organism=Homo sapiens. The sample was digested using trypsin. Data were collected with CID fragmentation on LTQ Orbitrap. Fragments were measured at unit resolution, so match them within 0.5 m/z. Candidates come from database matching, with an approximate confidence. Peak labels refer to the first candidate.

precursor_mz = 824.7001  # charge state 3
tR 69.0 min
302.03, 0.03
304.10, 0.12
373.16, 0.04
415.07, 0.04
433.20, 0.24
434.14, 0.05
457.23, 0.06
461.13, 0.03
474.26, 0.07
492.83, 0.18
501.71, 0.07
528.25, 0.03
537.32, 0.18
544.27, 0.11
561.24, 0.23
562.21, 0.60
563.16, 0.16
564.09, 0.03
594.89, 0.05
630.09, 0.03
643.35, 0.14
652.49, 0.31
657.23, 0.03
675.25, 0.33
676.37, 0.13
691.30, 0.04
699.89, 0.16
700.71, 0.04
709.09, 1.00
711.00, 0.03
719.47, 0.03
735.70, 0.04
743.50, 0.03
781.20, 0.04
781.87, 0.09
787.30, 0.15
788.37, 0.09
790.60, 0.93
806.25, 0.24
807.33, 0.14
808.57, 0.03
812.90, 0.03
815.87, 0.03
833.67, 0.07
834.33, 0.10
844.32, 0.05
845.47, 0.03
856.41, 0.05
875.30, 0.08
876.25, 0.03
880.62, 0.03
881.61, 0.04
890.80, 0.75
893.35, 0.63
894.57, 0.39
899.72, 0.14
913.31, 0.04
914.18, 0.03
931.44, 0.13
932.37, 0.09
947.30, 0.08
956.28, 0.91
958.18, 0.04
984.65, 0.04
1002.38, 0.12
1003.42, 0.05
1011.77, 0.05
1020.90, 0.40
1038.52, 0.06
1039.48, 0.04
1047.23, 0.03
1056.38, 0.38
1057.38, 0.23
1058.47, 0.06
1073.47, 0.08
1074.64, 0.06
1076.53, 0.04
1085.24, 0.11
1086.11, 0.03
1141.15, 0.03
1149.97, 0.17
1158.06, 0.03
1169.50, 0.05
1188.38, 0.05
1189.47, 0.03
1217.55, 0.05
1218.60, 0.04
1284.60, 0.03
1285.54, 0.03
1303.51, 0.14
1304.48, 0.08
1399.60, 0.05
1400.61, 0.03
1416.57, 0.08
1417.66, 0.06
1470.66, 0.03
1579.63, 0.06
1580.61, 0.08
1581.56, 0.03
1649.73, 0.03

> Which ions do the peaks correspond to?
y2 304.10, y3 433.20, y4 562.21, y5 675.25, y6 806.25, y7 893.35, y8 1056.38, y9 1169.50, y10 1284.60, y11 1399.60, y12 1470.66, y12^2+ 735.70, b2 474.26, b3 561.24, b5 787.30, b6 844.32, b7 931.44, b8 1002.38, b9 1073.47, b9^2+ 537.32, b10 1188.38, b10^2+ 594.89, b11 1303.51, b11^2+ 652.49, b12 1416.57, b12^2+ 709.09, b13 1579.63, b13^2+ 790.60, b17^2+ 1020.90, b18^2+ 1085.24, b19^2+ 1149.97, y5-H2O 657.23, b11-H2O 1285.54, b12-H2O^2+ 699.89, b15-H2O^2+ 890.80, b14^2+ or y15-H2O^2+ 834.33, y17^2+ or b16^2+ 956.28, y3 isotope 434.14, y4 isotope 563.16, y5 isotope 676.37, b5 isotope 788.37, y6 isotope 807.33, b6 isotope 845.47, b7 isotope 932.37, b8 isotope 1003.42, y8 isotope 1057.38, b9 isotope 1074.64, b10 isotope 1189.47, b11 isotope 1304.48, y11 isotope 1400.61, b12 isotope 1417.66

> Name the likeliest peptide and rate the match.
* (+229.16)-DESPEGSAADDLYSMLEEER - 99%

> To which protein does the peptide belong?
Large ribosomal subunit protein uL23m (MRPL23, Q16540), residues 115 to 134.

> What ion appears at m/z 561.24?
m/z 561.24 is identified as b3, representing the first 3 residues (DES), charge 1+.

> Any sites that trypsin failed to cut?
Missed cleavages: none.